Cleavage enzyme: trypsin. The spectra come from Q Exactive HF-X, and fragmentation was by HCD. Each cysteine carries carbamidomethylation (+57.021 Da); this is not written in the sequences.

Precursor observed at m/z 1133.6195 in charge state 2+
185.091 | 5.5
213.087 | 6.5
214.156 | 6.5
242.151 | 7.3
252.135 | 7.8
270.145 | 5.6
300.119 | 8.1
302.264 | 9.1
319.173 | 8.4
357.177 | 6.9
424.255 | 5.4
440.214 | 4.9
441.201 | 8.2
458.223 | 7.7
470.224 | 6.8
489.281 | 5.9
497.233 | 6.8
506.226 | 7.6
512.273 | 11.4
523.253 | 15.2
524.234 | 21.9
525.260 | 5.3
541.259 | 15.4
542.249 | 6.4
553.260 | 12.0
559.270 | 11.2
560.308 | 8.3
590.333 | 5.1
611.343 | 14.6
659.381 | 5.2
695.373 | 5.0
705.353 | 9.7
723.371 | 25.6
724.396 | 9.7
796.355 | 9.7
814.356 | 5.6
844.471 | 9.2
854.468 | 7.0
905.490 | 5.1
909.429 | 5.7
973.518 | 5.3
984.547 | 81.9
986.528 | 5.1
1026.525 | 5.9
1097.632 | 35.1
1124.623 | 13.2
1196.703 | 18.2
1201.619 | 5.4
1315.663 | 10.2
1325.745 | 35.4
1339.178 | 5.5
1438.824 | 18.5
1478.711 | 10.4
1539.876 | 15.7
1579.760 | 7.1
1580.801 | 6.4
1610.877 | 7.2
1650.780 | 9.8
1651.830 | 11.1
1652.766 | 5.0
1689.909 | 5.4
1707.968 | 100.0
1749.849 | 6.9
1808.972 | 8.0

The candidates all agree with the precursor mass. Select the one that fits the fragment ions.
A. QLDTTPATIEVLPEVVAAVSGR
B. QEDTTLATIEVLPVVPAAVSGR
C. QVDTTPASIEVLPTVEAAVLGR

QLDTTPATIEVLPEVVAAVSGR, candidate A. For the b and y ions, the match counts are 15 for A, 3 for B and 0 for C.

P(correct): 0.99
Fragment matches: 214.156 [a2], 242.151 [b2], 252.135 [internal TPA-H2O], 270.145 [internal TPA], 319.173 [y3], 357.177 [b3], 440.214 [b4-H2O], 441.201 [b4-NH3], 458.223 [b4], 489.281 [y5], 512.273 [internal PATIE], 541.259 [b5-H2O], 542.249 [b5-NH3], 559.270 [b5], 560.308 [y6], 590.333 [y12-NH3++], 611.343 [internal PATIEV], 659.381 [y7], 984.547 [y10], 1097.632 [y11], 1124.623 [parent-H2O++], 1196.703 [y12], 1325.745 [y13], 1438.824 [y14], 1539.876 [y15], 1689.909 [b16-NH3], 1707.968 [y17]